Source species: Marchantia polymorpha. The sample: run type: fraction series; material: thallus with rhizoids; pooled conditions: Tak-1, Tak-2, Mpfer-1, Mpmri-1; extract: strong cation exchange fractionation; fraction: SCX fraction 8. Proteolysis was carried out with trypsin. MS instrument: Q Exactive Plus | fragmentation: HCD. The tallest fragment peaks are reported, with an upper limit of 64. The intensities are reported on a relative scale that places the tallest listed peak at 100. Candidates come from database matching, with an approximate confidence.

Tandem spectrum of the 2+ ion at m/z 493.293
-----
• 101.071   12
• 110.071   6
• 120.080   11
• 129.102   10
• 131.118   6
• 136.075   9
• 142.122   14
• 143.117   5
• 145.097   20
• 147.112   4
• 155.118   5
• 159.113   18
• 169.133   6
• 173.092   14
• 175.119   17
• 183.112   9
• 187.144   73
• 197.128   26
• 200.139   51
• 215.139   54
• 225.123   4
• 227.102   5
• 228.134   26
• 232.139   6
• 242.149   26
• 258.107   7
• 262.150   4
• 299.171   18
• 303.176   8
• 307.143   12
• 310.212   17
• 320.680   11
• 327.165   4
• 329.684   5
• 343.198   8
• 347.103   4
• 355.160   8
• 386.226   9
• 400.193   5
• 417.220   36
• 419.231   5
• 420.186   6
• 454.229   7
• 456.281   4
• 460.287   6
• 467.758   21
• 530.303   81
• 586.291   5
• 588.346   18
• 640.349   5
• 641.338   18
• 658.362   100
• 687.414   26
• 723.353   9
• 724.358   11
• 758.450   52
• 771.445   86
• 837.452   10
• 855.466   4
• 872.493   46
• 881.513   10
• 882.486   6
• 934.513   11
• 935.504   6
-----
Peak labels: y6 at 658.36; y7 at 771.45; y5 at 530.30; a2 at 187.14; b2 at 215.14; internal IN-28 at 200.14; y8 at 872.49; y4 at 417.22; b2-18 at 197.13; internal IQ at 242.15; internal IN at 228.13; internal INA at 299.17; y6-17 at 641.34; y1 at 175.12; b3-18 at 310.21; imm. Q at 101.07; y7(2+) at 386.23; internal TIQ at 343.20; y3 at 303.18; y2 at 232.14; y4-17 at 400.19; y6(2+) at 329.68; y8-17 at 855.47; b4 at 456.28
Best match: ITIQINAGR 99%
Formula: C42H76N14O13
Matched intensity: 64%
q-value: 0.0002
Protein match: pectinesterase (AXG93_2587s1480, A0A176WSB1)
Position in protein: 122-130
Observed mass: 984.571 Da
Residues whose order the peaks leave open: none